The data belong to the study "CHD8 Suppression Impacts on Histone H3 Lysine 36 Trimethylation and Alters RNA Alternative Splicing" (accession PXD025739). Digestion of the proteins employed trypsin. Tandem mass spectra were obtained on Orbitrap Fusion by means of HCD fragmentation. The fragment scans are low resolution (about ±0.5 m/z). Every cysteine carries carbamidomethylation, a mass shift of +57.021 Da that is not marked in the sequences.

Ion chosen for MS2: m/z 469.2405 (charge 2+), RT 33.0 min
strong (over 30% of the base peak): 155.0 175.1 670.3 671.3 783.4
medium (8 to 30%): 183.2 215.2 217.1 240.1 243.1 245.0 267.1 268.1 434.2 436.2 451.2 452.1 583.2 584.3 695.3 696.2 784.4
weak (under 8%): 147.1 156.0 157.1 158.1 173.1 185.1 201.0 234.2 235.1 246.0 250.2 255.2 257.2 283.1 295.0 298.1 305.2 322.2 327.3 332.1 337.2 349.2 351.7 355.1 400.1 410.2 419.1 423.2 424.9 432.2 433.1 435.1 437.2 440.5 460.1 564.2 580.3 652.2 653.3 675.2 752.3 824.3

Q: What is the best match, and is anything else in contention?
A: GPISFSSSR
P(correct): 99%

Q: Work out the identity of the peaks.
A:
175.1: y(1)
349.2: y(3)
436.2: y(4)
583.2: y(5)
670.3: y(6)
783.4: y(7)
155.0: b(2)
355.1: b(4)
157.1: y(1)-H2O
245.0: y(2)-NH3
652.2: y(6)-H2O
250.2: b(3)-H2O
337.2: b(4)-H2O
240.1: a(3)
437.2: y(4) iso1
584.3: y(5) iso1
671.3: y(6) iso1
784.4: y(7) iso1

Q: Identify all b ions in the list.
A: b2 and b4.

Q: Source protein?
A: Myosin-10 (MYH10, P35580), residues 1932 to 1940.

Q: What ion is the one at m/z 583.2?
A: That's y(5) at m/z 583.2, in other words the last 5 residues (FSSSR), charge 1+.